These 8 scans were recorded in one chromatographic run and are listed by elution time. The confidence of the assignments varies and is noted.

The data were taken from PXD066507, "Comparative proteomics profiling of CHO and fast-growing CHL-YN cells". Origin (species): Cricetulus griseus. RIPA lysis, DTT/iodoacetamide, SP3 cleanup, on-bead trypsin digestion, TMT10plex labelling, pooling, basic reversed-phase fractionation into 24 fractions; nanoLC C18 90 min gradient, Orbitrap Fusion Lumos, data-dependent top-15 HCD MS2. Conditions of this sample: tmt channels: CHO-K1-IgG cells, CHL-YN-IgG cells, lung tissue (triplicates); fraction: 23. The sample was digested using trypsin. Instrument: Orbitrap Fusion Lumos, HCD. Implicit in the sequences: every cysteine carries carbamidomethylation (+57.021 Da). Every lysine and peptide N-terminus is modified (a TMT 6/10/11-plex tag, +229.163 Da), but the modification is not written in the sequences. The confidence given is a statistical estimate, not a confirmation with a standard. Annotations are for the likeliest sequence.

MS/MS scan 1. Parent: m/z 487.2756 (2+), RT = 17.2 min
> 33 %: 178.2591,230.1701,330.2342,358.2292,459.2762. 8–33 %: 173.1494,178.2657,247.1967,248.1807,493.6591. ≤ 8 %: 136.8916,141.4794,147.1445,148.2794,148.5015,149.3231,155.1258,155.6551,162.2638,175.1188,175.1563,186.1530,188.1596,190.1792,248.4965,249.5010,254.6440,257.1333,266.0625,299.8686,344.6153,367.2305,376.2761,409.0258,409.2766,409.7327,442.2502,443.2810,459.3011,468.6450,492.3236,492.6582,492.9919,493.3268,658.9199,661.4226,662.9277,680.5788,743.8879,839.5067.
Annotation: nothing assigned
Peptide call: none found
Observed mass: 972.537 Da

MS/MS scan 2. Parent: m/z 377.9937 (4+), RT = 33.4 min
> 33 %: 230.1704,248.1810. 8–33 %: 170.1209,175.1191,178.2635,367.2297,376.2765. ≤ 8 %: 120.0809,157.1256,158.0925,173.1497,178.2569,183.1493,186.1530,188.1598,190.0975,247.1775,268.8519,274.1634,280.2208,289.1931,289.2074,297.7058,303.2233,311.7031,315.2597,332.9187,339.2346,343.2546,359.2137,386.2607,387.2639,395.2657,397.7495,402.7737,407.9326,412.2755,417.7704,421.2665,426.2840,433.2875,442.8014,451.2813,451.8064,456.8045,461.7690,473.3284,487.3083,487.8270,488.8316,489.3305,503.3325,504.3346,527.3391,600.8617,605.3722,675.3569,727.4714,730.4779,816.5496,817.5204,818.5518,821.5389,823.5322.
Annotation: nothing assigned
Peptide call: no confident match
Observed mass: 1507.946 Da

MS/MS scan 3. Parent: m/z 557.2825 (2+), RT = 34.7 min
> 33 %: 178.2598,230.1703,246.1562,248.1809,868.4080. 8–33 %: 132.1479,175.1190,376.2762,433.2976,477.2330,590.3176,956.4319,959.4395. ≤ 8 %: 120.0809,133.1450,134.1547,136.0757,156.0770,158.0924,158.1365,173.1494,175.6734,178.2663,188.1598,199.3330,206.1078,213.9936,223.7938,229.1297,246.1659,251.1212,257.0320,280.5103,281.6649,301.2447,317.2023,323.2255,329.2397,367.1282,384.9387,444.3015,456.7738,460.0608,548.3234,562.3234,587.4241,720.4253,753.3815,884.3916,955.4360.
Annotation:
* 175.1190 = y1
* 246.1562 = y2
* 317.2023 = b1
* 477.2330 = b2
* 590.3176 = b3
* 753.3815 = b4
* 868.4080 = b5
* 158.0924 = y1-17
* 229.1297 = y2-17
* 562.3234 = a3
* 136.0757 = Imm-Y
* 230.1703 = tag ion
Peptide call: SCIYDAR - probable, 90%
Modified residues: only the fixed ones; Mass error: +1.5 ppm; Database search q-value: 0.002; Observed mass: 1112.550 Da

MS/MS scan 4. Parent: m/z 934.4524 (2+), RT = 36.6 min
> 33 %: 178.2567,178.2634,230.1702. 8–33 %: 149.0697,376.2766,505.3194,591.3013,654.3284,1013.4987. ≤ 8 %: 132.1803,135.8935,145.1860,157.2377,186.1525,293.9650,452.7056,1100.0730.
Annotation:
* 376.2766 = y1
* 505.3194 = y2
* 1013.4987 = y6
* 654.3284 = b4
* 230.1702 = tag ion
Peptide call: YSSSSGGSYEEEK - probable, 90%
Modified residues: only the fixed ones; Mass error: +0.7 ppm; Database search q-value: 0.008; Observed mass: 1866.890 Da

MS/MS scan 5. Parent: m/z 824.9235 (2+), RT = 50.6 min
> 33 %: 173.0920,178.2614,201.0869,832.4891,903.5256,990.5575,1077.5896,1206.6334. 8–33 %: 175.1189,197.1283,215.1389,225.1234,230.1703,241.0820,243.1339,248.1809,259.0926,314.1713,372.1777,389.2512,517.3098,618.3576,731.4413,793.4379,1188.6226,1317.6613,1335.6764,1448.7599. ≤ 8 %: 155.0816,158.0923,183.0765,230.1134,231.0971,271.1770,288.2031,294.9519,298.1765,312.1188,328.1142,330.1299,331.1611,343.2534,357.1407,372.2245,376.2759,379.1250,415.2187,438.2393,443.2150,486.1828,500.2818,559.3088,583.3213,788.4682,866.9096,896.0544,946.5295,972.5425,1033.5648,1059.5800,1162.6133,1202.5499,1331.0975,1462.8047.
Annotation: nothing assigned
Peptide call: unidentified
Observed mass: 1647.832 Da

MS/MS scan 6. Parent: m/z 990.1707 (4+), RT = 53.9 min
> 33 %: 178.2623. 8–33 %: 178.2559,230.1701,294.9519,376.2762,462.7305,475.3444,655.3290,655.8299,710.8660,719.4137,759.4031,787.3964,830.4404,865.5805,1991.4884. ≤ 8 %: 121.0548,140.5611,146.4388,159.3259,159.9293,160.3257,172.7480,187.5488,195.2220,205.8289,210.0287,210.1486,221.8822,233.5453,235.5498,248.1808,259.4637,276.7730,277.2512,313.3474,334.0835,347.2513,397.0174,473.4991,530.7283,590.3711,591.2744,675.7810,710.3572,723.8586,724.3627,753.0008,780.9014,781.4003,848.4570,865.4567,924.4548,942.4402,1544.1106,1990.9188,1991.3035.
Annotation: nothing assigned
Peptide call: no peptide assigned
Observed mass: 3956.654 Da

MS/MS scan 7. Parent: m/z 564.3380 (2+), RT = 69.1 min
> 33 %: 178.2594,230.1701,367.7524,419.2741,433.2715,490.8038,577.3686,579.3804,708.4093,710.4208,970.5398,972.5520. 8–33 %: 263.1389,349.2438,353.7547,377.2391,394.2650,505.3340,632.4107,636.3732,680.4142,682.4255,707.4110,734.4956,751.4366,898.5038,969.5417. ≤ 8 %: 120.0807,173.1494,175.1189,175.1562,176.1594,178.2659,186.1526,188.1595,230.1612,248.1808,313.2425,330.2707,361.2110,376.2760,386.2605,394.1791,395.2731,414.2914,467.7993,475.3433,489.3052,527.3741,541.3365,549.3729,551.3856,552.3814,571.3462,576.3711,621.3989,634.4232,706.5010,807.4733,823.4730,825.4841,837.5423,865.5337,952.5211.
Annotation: nothing assigned
Peptide call: not identified
Observed mass: 1126.661 Da

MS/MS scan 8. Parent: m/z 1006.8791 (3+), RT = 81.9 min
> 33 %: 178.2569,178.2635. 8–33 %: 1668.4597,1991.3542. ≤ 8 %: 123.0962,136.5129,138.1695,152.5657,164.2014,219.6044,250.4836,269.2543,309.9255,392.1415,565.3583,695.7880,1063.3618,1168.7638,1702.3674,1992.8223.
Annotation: nothing assigned
Peptide call: no reliable match
Observed mass: 3017.615 Da